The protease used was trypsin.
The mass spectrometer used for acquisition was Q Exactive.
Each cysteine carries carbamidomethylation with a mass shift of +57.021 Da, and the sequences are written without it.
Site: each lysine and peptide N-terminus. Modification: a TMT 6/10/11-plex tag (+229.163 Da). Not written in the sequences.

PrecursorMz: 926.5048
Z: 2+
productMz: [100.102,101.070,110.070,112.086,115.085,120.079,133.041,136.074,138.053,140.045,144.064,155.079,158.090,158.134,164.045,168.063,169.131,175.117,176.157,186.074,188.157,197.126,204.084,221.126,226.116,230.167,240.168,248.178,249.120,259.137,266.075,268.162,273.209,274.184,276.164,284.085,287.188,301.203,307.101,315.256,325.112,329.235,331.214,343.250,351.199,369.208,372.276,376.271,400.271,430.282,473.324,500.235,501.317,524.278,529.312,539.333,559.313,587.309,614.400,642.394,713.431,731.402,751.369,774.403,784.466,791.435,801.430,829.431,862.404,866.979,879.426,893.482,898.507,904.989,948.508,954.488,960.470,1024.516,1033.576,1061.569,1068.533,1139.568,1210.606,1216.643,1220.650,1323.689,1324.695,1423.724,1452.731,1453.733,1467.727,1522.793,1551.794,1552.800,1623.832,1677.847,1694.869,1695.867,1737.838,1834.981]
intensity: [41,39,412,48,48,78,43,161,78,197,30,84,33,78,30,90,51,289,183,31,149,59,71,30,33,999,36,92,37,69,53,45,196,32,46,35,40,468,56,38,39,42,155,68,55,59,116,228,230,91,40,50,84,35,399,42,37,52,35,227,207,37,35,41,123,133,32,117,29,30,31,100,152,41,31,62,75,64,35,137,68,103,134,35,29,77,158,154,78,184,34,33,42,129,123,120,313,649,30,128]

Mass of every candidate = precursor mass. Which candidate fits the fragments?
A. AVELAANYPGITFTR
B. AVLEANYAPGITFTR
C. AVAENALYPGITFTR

A.

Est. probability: 99%
Peak identities: 112.086 -> imm. R-NH3 | 120.079 -> imm. F | 136.074 -> imm. Y | 158.090 -> y1-NH3 | 175.117 -> y1 | 230.167 -> intact tag | 259.137 -> y2-NH3 | 268.162 -> internal PGI | 273.209 -> a1 | 276.164 -> y2 | 301.203 -> b1 | 369.208 -> internal PGIT | 372.276 -> a2 | 400.271 -> b2 | 501.317 -> a3 | 524.278 -> y4 | 529.312 -> b3 | 614.400 -> a4 | 642.394 -> b4 | 713.431 -> b5 | 774.403 -> y7-NH3 | 784.466 -> b6 | 791.435 -> y7 | 898.507 -> b7 | 954.488 -> y8 | 1033.576 -> a8 | 1061.569 -> b8 | 1068.533 -> y9 | 1139.568 -> y10 | 1210.606 -> y11 | 1323.689 -> y12 | 1452.731 -> y13 | 1551.794 -> y14